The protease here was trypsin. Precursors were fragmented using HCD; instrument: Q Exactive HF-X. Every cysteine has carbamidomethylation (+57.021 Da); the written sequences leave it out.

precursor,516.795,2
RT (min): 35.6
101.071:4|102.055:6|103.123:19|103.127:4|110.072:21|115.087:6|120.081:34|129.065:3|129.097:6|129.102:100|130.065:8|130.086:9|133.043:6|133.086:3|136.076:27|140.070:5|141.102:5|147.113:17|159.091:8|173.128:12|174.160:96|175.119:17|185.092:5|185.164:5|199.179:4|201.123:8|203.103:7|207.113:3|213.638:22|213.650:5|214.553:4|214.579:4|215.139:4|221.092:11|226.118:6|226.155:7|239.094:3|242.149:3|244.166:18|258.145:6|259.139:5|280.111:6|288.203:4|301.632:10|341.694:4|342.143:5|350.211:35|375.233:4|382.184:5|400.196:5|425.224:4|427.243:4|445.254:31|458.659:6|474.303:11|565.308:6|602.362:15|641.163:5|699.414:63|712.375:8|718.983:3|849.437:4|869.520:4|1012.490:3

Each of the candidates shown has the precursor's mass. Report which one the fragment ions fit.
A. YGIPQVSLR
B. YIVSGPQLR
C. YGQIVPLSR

A, sequence YGIPQVSLR.

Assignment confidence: high, 99%
Ions assigned: 101.07 is immonium Q | 136.08 is immonium Y | 175.12 is y(1)+ | 221.09 is b(2)+ | 288.20 is y(2)+ | 341.69 is y(6)-NH3++ | 350.21 is y(6)++ | 375.23 is y(3)+ | 474.30 is y(4)+ | 602.36 is y(5)+ | 699.41 is y(6)+ | 869.52 is y(8)+